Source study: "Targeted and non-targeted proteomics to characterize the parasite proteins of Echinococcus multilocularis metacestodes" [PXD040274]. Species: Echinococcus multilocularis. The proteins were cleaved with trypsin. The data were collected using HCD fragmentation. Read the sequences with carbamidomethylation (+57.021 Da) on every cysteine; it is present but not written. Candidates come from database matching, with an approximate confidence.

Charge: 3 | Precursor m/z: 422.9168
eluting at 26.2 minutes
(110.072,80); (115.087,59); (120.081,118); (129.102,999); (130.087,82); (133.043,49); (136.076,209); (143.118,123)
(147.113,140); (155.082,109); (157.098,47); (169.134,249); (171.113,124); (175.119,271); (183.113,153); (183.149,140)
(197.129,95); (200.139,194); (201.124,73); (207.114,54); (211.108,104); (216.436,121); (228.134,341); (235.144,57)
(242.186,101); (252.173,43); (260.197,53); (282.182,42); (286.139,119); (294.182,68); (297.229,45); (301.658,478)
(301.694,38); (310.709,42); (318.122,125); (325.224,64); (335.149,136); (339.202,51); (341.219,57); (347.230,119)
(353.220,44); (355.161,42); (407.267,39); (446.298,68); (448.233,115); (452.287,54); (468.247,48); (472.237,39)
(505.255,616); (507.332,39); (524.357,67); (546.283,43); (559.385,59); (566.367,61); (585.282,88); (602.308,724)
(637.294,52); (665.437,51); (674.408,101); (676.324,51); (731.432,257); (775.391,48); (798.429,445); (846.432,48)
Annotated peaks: y1 +R (175.119), y2 +C (335.149), y3 +I (448.233), y4 +G (505.255), y5 +P (602.308), y5++ (301.658), y7 +PV (798.429), b2 +LN (228.134), b3 +L (341.219), b5 +KP (566.367), b6 +V (665.437), y2-NH3 (318.122), y5-NH3 (585.282), b2-NH3 (211.108), b4-NH3 (452.287), a2 (200.139), internal PG (155.082), internal PV-CO (169.134), internal PV (197.129), internal LK (242.186), internal PVP (294.182), internal KPV (325.224), Imm-C(cam) (133.043)
Plausible peptides: {"LNLKPVPGICR": 0.99}
Mods: only the fixed ones | Chemical formula: C56H99N17O14S | Calculated mass: 1265.7278 Da | Precursor mass error: +0.6 ppm | Explained intensity: 52% | Bonds covered: 9 of 10 | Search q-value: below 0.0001 | Source protein: Nascent polypeptide associated complex subunit (EmuJ_001007300, A0A068YCS1) | Organism: Echinococcus multilocularis | Measured neutral mass: 1265.729 Da | Order taken from the database: L1-N2
Looks chimeric with: LGDIVSIK [z=2] - y1 (147.113), b2 (171.113), y2 (260.197), b3 (286.139), y3 (347.230), y4 (446.298), y5 (559.385), y6 (674.408), y7 (731.432)